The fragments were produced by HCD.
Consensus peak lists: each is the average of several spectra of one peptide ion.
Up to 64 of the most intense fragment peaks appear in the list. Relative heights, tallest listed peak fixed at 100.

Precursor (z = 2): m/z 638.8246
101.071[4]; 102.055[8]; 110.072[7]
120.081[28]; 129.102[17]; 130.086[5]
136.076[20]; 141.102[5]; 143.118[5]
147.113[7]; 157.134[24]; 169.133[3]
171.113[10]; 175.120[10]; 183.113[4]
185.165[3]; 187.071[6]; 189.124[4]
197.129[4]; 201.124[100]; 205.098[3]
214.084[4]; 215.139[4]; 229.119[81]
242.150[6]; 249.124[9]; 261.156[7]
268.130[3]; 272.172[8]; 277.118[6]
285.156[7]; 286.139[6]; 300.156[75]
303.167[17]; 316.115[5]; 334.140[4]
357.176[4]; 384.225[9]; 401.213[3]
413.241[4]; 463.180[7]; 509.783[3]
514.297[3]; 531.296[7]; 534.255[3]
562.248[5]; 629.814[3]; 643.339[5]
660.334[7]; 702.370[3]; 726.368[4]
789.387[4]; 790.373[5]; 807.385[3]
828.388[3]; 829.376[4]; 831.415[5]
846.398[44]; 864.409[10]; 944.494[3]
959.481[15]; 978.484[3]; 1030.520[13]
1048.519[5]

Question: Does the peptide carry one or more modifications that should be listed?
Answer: Yes. To be listed: acetylation on K11.

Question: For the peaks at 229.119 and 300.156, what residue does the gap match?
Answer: The interval measures 71.037 and matches alanine (A), residue mass 71.037.

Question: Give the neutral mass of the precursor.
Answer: Take the m/z, subtract 1.00728, multiply what remains by 2, and you get 1275.635 Da.

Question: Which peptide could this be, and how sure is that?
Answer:
1) DIALGEEFVNK[Acetyl], very strong, 99%

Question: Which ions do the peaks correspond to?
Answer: {"a2": 201.124, "b2": 229.119, "b3": 300.156, "y7-H2O": 846.398, "immonium F": 120.081, "y2": 303.167, "y8-H2O": 959.481, "y9-H2O": 1030.520, "y1-H2O": 171.113, "y7": 864.409, "y3-H2O": 384.225, "int EF-CO": 249.124, "immonium E": 102.055, "y2-H2O": 285.156, "y4-H2O": 531.296, "int GEEF": 463.180, "y5-H2O": 660.334, "int ALG": 242.150, "int EF": 277.118, "int GE": 187.071, "y2-NH3": 286.139, "int GEE": 316.115, "immonium K(ac)": 143.118, "y1": 189.124, "b4": 413.241, "parent-H2O++": 629.814, "y6": 807.385}

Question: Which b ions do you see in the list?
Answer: b2, b3 and b4.